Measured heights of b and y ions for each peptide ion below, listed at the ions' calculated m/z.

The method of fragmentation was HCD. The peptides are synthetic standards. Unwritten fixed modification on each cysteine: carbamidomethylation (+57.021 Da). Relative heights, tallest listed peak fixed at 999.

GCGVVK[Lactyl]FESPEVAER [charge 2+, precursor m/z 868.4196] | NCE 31
175.119 <167> y1
218.059 <1> b2
275.081 <295> b3
304.162 <57> y2
374.149 <97> b4
375.199 <149> y3
473.218 <23> b5
474.267 <101> y4
632.314 <28> y10++
673.334 <16> b6
700.362 <323> y6
731.383 <7> y12++
787.394 <458> y7
916.437 <498> y8
1063.505 <999> y9
1133.530 <8> b10
1263.622 <715> y10
1362.690 <443> y11
1461.758 <8> y12
1518.780 <36> y13

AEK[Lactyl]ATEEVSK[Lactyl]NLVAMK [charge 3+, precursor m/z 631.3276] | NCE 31
147.113 <891> y1
175.099 <139> y3++
201.087 <61> b2
278.153 <376> y2
281.175 <48> y5++
287.148 <95> b5++
349.190 <719> y3
351.669 <23> b6++
401.203 <670> b3
438.255 <313> y7++
448.259 <401> y4
472.240 <245> b4
481.771 <293> y8++
561.343 <132> y5
573.288 <216> b5
609.298 <8> b10++
666.320 <168> b11++
675.386 <748> y6
702.330 <455> b6
722.862 <48> b12++
746.390 <30> y13++
772.396 <17> b13++
831.373 <463> b7
875.502 <318> y7
930.441 <157> b8
962.534 <999> y8
1017.474 <24> b9
1061.602 <279> y9
1190.645 <44> y10
1331.633 <12> b11

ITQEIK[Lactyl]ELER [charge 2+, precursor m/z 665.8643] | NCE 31
175.119 <791> y1
215.139 <549> b2
304.162 <264> y2
373.706 <111> y5++
417.246 <183> y3
430.248 <271> y6++
472.240 <345> b4
546.288 <652> y4
558.798 <77> y8++
585.324 <32> b5
609.322 <144> y9++
746.404 <790> y5
785.440 <51> b6
859.488 <769> y6
988.531 <999> y7
1027.567 <101> b8
1116.589 <689> y8
1156.610 <7> b9
1217.637 <183> y9

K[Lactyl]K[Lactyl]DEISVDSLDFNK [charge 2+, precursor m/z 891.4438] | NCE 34
147.113 <323> y1
261.156 <671> y2
401.239 <996> b2
408.224 <456> y3
516.266 <840> b3
523.251 <556> y4
636.335 <149> y5
645.309 <652> b4
723.367 <639> y6
758.393 <76> b5
838.394 <579> y7
845.425 <84> b6
937.463 <306> y8
1024.495 <999> y9
1137.579 <292> y10
1266.621 <212> y11
1381.648 <984> y12
1581.764 <103> y13

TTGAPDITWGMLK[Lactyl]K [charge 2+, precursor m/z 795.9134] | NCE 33
147.113 <602> y1
203.103 <333> b2
260.124 <726> b3
331.161 <206> b4
347.229 <509> y2
460.313 <198> y3
630.836 <234> y10++
648.375 <684> y5
834.454 <538> y6
935.502 <527> y7
1048.586 <167> y8
1163.613 <240> y9
1260.666 <999> y10
1388.724 <181> y12

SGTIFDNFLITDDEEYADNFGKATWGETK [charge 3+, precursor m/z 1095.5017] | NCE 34
147.113 <354> y1
246.108 <301> b3
248.160 <999> y2
359.193 <132> b4
506.261 <50> b5
735.331 <69> b7
882.399 <320> b8
920.484 <64> y8
995.483 <249> b9
1108.567 <241> b10
1209.615 <58> b11

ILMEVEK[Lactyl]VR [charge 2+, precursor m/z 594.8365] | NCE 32
175.119 <275> y1
227.175 <518> b2
274.187 <50> y2
351.711 <2> y5++
358.216 <50> b3
458.246 <19> b7++
474.303 <116> y3
481.752 <67> y7++
487.258 <20> b4
538.294 <13> y8++
603.346 <304> y4
702.414 <418> y5
831.457 <445> y6
962.498 <999> y7
1075.582 <180> y8

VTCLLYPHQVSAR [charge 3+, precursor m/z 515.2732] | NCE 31
175.119 <317> y1
201.123 <451> b2
333.188 <71> y3
349.191 <275> y6++
361.154 <13> b3
397.717 <413> y7++
432.257 <107> y4
479.249 <148> y8++
535.791 <53> y9++
560.315 <166> y5
592.333 <45> y10++
672.348 <51> y11++
685.350 <7> b12++
697.374 <60> y6
722.872 <12> y12++
794.427 <999> y7
957.490 <226> y8
1070.574 <91> y9
1183.658 <7> y10

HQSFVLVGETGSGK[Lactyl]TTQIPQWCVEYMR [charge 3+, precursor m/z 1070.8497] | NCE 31
175.119 <204> y1
235.115 <12> y3++
266.125 <304> b2
306.159 <204> y2
353.157 <55> b3
434.737 <6> b8++
469.223 <186> y3
500.225 <141> b4
549.783 <6> b10++
598.265 <221> y4
599.294 <502> b5
697.334 <144> y5
712.378 <500> b6
750.378 <192> b14++
800.902 <28> b15++
811.446 <999> b7
851.426 <55> b16++
857.364 <123> y6
868.468 <55> b8
915.455 <74> b17++
971.997 <135> b18++
997.510 <227> b9
1056.996 <81> y17++
1098.558 <172> b10
1155.579 <61> b11
1171.502 <8> y8
1177.592 <50> b21++
1242.611 <88> b12
1268.555 <7> y9
1299.633 <87> b13
1356.162 <5> y23++
1499.749 <132> b14
1509.698 <6> y11
1600.797 <53> b15
1701.844 <3> b16
1829.903 <16> b17
1942.987 <131> b18

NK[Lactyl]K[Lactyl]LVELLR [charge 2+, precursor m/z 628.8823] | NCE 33
175.119 <370> y1
288.203 <124> y2
315.166 <523> b2
315.203 <15> y5++
401.287 <139> y3
471.803 <13> y7++
485.284 <11> b7++
515.282 <260> b3
530.330 <285> y4
571.861 <58> y8++
628.366 <46> b4
629.398 <353> y5
727.435 <14> b5
742.482 <881> y6
856.477 <11> b6
942.598 <999> y7
1142.714 <13> y8

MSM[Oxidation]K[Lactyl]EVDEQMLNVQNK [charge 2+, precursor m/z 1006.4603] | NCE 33
147.113 <197> y1
219.080 <120> b2
261.156 <728> y2
366.115 <400> b3
389.214 <737> y3
488.283 <716> y4
566.231 <346> b4
602.326 <999> y5
695.274 <320> b5
715.410 <519> y6
794.342 <136> b6
846.450 <454> y7
974.509 <203> y8
1038.412 <126> b8
1103.551 <333> y9
1166.470 <84> b9
1218.578 <885> y10
1297.511 <56> b10
1317.647 <705> y11
1410.595 <62> b11
1446.689 <486> y12
1646.805 <161> y13

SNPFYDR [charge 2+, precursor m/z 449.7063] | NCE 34
175.119 <562> y1
202.082 <228> b2
290.146 <69> y2
349.169 <281> y5++
453.209 <510> y3
600.278 <769> y4
697.330 <999> y5

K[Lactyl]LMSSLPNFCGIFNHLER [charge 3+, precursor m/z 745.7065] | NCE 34
175.119 <999> y1
304.162 <128> y2
314.207 <635> b2
417.246 <197> y3
445.248 <375> b3
554.305 <217> y4
668.347 <243> y5
815.416 <613> y6
928.500 <129> y7
985.521 <702> y8